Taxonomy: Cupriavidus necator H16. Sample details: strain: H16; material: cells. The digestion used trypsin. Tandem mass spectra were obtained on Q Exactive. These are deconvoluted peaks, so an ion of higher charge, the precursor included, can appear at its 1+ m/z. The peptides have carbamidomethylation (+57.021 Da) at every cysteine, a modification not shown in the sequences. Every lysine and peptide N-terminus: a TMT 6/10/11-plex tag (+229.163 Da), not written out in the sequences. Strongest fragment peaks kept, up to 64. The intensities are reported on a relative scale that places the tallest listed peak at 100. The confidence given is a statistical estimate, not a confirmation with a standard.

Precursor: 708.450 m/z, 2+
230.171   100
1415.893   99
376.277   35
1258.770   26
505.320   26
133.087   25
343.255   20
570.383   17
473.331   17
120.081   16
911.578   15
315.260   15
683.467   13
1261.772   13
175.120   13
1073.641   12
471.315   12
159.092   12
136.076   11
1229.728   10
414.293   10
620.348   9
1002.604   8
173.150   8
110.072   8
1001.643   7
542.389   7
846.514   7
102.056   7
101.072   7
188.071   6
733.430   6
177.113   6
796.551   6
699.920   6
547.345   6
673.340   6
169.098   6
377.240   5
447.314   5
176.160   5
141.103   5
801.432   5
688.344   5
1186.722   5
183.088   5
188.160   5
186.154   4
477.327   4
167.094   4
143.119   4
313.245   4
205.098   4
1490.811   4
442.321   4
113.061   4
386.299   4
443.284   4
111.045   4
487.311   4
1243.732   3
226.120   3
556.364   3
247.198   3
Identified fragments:
376.277  y(1) +K
505.320  y(2) +E
620.348  y(3) +D
733.430  y(4) +L
846.514  y(5) +L
1002.604  y(7) +GV
1073.641  y(8) +A
343.255  b(1) +L
414.293  b(2) +A
471.315  b(3) +G
570.383  b(4) +V
683.467  b(5) +L
796.551  b(6) +L
911.578  b(7) +D
487.311  y(2)-H2O
315.260  a(1)
386.299  a(2)
542.389  a(4)
1415.893  p
102.056  Imm-E
230.171  cleaved tag
Rank 1: LAGVLLDEK [high, 99%]
Mods: only the fixed ones
Calculated mass: 1414.8801 Da
Intensity explained: 58%
Cleavages seen: 8 of 8
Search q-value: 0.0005